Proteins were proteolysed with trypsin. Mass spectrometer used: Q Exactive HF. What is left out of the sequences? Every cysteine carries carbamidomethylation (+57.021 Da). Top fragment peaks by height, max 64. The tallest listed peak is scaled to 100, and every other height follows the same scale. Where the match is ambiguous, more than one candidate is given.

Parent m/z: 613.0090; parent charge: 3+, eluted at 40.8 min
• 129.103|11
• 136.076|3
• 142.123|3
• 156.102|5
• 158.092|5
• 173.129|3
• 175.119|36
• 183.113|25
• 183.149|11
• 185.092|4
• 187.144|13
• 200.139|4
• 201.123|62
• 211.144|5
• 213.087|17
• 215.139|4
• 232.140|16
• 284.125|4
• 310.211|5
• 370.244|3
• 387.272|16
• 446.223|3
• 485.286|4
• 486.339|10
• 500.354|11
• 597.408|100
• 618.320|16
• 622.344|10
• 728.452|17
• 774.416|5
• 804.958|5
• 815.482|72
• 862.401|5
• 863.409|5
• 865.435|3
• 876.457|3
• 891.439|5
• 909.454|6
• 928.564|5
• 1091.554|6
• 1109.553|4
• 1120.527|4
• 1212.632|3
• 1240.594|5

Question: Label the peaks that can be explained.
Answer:
175.12 y1 +R
387.27 y3 +VI
500.35 y4 +I
597.41 y5 +P
728.45 y6 +M
815.48 y7 +S
928.56 y8 +I
215.14 b2 +LT
485.29 b4 +NR
622.34 b5 +H
909.45 b8 +EGT
1240.59 b11 +ISM
158.09 y1-NH3
370.24 y3-NH3
891.44 b8-H2O
446.22 b8-H2O²⁺
1091.55 b10-H2O
187.14 a2
173.13 internal-IS-CO
183.11 internal-IS-H2O
183.15 internal-PI-CO
201.12 internal-IS
211.14 internal-PI
310.21 internal-PIV

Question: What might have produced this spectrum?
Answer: LTNRHEGTISMPIVIR
Match confidence: 99%

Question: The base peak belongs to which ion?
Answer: Peak at m/z 597.408, assigned y5: the last 5 residues (PIVIR), charge 1+.

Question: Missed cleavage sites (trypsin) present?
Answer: 1: after R4.

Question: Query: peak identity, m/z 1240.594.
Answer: m/z 1240.594 is identified as b11, representing the first 11 residues (LTNRHEGTISM), charge 1+.